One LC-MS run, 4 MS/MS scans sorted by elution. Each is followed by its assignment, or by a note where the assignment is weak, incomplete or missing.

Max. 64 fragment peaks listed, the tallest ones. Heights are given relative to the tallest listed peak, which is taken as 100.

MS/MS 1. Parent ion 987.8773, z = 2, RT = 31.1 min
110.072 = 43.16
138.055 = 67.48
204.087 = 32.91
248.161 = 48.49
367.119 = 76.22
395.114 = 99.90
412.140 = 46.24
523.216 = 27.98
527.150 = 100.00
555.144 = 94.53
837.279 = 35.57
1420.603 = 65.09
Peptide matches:
1) C(pyrocam)GGHC(cam)PGQAQESEAC(cam)DTK - less likely, 35%
Ion assignments:
248.16 y2
523.22 y4
1420.60 y13
395.11 b4
555.14 b5
837.28 b8
367.12 a4
527.15 a5
412.14 int. GGHC(cam)
110.07 H immonium

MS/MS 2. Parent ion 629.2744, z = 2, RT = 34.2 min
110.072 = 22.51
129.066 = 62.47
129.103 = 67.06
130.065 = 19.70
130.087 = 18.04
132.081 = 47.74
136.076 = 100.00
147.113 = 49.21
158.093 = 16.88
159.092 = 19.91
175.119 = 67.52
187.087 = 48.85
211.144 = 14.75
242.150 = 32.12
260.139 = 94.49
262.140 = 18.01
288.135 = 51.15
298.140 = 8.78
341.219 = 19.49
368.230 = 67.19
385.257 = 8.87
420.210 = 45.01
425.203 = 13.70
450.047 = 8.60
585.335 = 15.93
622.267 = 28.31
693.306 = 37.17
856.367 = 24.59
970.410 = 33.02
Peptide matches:
1) TWNYASDSGEK - almost certain, 99%
PTMs: none
Monoisotopic mass: 1256.5309 Da
Share of listed intensity explained: 54%
Cleavages seen: 6 of 10
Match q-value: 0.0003
Order not fixed by the main ion series: T1-W2, S6-D7, S8-E10
Ion assignments:
147.11 y1
420.21 y4
622.27 y6
693.31 y7
856.37 y8
970.41 y9
288.14 b2
129.10 y1-H2O
130.09 y1-NH3
260.14 a2
136.08 Y immonium
159.09 W immonium

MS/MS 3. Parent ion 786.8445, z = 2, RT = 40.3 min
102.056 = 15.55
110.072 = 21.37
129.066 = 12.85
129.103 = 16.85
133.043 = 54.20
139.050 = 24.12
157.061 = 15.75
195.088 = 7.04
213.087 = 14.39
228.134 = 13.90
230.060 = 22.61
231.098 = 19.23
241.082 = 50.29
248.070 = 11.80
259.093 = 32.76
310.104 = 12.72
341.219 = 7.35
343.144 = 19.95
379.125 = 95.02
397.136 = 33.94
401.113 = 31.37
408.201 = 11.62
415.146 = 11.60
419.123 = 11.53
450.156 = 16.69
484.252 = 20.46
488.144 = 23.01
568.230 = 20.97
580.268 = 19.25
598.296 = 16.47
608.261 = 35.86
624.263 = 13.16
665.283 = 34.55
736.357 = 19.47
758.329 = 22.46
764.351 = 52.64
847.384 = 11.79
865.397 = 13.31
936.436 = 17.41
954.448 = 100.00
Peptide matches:
1) EEC(cam)SIPVC(cam)GGHGVTA - highly likely, 90%
PTMs: carbamidomethylation on C3 and carbamidomethylation on C8
Monoisotopic mass: 1571.6708 Da
Share of listed intensity explained: 47%
Cleavages seen: 6 of 14
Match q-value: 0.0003
Order not fixed by the main ion series: S4-I5, P6-V7, H11-A15
Ion assignments:
484.25 y5
598.30 y7
758.33 y8
954.45 y10
259.09 b2
419.12 b3
936.44 y10-H2O
241.08 b2-H2O
401.11 b3-H2O
488.14 b4-H2O
102.06 a1
231.10 a2
608.26 int. PVC(cam)GGH
110.07 H immonium
133.04 C(cam) immonium

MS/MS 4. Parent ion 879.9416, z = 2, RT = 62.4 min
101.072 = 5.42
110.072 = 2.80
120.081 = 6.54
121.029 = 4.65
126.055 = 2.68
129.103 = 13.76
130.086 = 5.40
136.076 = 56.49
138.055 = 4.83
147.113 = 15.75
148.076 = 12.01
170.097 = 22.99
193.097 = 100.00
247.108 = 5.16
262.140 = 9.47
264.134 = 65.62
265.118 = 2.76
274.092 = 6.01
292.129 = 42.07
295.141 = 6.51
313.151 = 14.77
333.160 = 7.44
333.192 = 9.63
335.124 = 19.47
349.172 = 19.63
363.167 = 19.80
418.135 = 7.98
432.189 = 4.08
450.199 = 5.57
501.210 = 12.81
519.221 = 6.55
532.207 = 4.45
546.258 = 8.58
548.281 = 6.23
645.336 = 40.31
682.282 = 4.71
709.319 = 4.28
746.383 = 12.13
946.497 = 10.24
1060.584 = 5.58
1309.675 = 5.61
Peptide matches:
1) (cam)-YAASSYLSLTPSQWK - more likely than not, 70%
Ion assignments:
147.11 y1
333.19 y2
548.28 y4
645.34 y5
746.38 y6
946.50 y8
1309.68 y11
292.13 b2
363.17 b3
450.20 b4
129.10 y1-H2O
130.09 y1-NH3
432.19 b4-H2O
519.22 b5-H2O
682.28 b6-H2O
193.10 a1
264.13 a2
295.14 int. PSQ-H2O
313.15 int. PSQ
101.07 Q immonium
136.08 Y immonium

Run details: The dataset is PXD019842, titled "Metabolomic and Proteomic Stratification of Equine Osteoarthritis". The sample analysed here came from Equus caballus. Synovial fluid from horses with varying osteoarthritis severity was analysed by label-free proteomics, both native and after ProteoMiner depletion. The study aims to find protein markers that stratify osteoarthritis severity. The sample: material: synovial fluid; extract: ProteoMiner depleted. Enzymatic digestion was performed using trypsin. Acquired on Q Exactive.